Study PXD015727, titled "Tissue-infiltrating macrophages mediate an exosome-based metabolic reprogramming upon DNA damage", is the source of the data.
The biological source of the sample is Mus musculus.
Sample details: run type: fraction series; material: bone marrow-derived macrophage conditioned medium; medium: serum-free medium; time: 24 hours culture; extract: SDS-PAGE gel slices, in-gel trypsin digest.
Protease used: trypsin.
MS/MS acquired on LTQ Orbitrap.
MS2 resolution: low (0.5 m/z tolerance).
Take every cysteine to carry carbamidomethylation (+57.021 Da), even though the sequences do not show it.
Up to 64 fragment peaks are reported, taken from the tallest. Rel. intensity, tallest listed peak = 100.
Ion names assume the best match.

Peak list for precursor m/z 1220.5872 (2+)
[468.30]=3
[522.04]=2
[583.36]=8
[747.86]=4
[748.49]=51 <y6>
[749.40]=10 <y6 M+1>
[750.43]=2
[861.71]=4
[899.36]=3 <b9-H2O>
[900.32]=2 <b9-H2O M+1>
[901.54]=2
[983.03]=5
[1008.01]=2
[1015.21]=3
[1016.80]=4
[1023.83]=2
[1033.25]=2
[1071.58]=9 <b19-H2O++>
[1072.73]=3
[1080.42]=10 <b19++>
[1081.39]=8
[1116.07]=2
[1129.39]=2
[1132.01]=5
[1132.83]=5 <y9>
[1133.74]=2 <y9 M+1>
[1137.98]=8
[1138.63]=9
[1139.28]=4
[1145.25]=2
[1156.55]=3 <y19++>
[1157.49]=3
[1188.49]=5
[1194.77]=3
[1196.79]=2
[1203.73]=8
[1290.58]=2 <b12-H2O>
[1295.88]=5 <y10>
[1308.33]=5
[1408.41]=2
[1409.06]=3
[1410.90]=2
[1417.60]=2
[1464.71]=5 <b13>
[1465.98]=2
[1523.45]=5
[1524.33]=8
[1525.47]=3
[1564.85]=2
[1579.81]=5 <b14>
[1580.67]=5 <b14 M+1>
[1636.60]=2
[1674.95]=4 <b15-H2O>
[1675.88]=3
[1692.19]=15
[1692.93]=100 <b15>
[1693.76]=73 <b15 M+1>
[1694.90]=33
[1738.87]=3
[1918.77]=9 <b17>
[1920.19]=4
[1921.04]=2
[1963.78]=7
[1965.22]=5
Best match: GAFSNPETLDLYRDIPELQDF
Estimated probability: 0.99
Next best: none found
PTMs: none
Chemical formula: C110H162N26O37
Precursor error: +0.2 ppm
Bond coverage: 8 of 20
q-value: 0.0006
Protein: Acetoacetyl-CoA synthetase (Aacs, Q9D2R0)
Taxon: Mus musculus
Measured neutral mass: 2439.160 Da